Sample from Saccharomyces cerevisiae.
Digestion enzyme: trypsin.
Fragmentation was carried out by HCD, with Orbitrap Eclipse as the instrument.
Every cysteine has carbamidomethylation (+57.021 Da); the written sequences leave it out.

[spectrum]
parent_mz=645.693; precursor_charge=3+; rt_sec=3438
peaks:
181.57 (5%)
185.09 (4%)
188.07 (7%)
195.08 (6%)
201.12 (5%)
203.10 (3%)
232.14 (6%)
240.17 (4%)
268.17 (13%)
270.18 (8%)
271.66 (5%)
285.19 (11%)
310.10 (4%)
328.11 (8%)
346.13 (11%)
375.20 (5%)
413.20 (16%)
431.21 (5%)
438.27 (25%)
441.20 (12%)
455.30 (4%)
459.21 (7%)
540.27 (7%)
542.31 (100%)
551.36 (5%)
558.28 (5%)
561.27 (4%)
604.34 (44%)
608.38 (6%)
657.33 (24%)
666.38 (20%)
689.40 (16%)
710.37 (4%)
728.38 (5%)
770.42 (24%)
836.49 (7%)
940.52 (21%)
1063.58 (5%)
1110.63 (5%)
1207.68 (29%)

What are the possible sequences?
ETDIVK[Acetyl]PK[Acetyl]K[Acetyl]LDPNVGR - fairly high

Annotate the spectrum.
203.10 → a2
232.14 → y2
240.17 → internal-K[Acetyl]P-28
268.17 → internal-K[Acetyl]P
270.18 → internal-VK[Acetyl]
271.66 → y5^2
328.11 → b3-18
346.13 → b3
431.21 → a4
438.27 → internal-K[Acetyl]PK[Acetyl]
441.20 → b4-18
459.21 → b4
540.27 → b5-18
542.31 → y5
551.36 → internal-PK[Acetyl]K[Acetyl]L
558.28 → b5
604.34 → y10^2
608.38 → internal-K[Acetyl]PK[Acetyl]K[Acetyl]
657.33 → y6
666.38 → internal-PK[Acetyl]K[Acetyl]LD
689.40 → y11^2
710.37 → b6-18
728.38 → b6
770.42 → y7
940.52 → y8
1110.63 → y9
1207.68 → y10

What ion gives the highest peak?
m/z 542.31 represents y5, namely the last 5 residues (PNVGR), charge 1+.